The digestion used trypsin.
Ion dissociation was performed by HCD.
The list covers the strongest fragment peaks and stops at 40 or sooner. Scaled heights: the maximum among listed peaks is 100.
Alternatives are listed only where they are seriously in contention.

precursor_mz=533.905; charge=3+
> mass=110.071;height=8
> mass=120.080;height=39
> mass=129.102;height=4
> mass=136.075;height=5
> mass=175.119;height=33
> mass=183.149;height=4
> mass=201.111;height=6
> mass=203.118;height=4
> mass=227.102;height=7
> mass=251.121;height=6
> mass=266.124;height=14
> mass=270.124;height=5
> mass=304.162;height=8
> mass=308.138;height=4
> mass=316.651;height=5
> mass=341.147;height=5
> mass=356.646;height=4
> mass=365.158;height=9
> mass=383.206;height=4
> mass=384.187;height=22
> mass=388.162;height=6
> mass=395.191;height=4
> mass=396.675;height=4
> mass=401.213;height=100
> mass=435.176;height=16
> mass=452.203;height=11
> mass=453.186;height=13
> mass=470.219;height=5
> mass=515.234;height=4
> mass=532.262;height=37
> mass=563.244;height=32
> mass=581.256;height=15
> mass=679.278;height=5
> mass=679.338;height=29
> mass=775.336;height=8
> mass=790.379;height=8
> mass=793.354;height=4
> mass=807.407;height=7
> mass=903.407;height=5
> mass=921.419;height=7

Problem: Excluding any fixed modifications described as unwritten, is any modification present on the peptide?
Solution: No, none.

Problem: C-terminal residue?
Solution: Arginine, R.

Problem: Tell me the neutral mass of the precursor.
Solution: The neutral mass is 1598.693 Da, from (m/z − 1.00728) × 3.

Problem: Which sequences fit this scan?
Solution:
1. EWHQPDQFMPER (0.99)

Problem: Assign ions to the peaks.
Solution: 110.071 -> immonium H, 120.080 -> immonium F, 175.119 -> y1, 201.111 -> y3²⁺, 227.102 -> PE internal, 266.124 -> HQ internal, 304.162 -> y2, 341.147 -> QPD internal, 383.206 -> y3-H2O, 384.187 -> y3-NH3, 388.162 -> b6-H2O²⁺, 395.191 -> y6-H2O²⁺, 401.213 -> y3, 435.176 -> b3-H2O, 452.203 -> WHQ internal, 453.186 -> b3, 515.234 -> y4-NH3, 532.262 -> y4